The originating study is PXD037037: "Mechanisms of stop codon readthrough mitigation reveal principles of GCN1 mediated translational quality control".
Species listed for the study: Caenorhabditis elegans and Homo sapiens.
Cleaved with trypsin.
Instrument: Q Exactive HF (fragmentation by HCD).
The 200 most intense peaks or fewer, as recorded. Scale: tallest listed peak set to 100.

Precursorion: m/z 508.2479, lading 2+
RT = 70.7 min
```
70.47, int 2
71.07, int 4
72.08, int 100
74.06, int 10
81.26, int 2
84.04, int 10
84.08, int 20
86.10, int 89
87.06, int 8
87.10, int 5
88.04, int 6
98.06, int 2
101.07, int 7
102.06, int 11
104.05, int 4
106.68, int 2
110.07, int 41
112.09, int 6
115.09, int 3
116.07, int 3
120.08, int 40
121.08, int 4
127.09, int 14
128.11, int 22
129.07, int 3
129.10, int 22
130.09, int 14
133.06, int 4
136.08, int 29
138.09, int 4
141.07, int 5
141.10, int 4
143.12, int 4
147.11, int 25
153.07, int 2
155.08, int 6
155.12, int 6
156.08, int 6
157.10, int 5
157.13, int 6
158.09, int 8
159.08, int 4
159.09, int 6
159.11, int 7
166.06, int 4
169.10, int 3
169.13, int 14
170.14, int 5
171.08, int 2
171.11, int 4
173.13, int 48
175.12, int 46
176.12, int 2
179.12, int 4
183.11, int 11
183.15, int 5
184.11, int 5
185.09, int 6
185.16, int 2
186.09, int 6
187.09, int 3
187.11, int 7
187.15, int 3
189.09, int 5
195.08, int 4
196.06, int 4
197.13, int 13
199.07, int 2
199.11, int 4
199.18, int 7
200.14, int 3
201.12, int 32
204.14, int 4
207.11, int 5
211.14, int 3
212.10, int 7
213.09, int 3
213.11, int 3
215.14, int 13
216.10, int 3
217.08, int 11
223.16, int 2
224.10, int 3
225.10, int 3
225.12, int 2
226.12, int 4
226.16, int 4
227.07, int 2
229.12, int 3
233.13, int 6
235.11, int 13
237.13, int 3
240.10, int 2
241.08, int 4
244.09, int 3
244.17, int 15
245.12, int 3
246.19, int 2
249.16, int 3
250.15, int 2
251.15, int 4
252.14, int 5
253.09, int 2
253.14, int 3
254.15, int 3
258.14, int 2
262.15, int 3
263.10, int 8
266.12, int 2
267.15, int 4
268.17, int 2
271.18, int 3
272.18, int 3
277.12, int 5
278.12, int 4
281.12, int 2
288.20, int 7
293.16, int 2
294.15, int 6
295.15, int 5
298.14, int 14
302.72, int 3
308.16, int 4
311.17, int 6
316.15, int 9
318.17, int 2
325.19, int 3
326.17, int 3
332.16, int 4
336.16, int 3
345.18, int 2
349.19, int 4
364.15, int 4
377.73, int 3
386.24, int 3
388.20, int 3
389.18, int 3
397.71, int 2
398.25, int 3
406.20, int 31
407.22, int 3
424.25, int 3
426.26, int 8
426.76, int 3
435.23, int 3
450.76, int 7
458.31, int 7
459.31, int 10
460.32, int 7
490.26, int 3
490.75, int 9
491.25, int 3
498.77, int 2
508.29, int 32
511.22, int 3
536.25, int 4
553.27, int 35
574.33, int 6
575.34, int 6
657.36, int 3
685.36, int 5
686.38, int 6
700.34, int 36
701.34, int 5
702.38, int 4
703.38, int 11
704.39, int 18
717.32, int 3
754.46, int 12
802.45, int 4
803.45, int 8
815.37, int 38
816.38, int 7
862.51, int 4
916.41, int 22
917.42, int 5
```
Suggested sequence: VTDFFGSSR [99%]
Molecular formula: C45H66N12O15; Intensity explained: 36%; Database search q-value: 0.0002; From protein: Putative GPI-anchor transamidase (pigk-1, P49048); Observed mass: 1014.481 Da; Order taken from the database: none
Peak identities:
72.08,V immonium
74.06,T immonium
88.04,D immonium
112.09,R-NH3 immonium
120.08,F immonium
121.08,F immonium M+1
158.09,y1-NH3
173.13,a2
175.12,y1
176.12,y1 M+1
183.11,b2-H2O
201.12,b2
245.12,y2-NH3
262.15,y2
298.14,b3-H2O
316.15,b3
332.16,y3-NH3
349.19,y3
364.15,internal TDF
388.20,y4-H2O
389.18,y4-NH3
406.20,y4
511.22,internal TDFF
536.25,y5-NH3
553.27,y5
700.34,y6
701.34,y6 M+1
815.37,y7
816.38,y7 M+1
916.41,y8
917.42,y8 M+1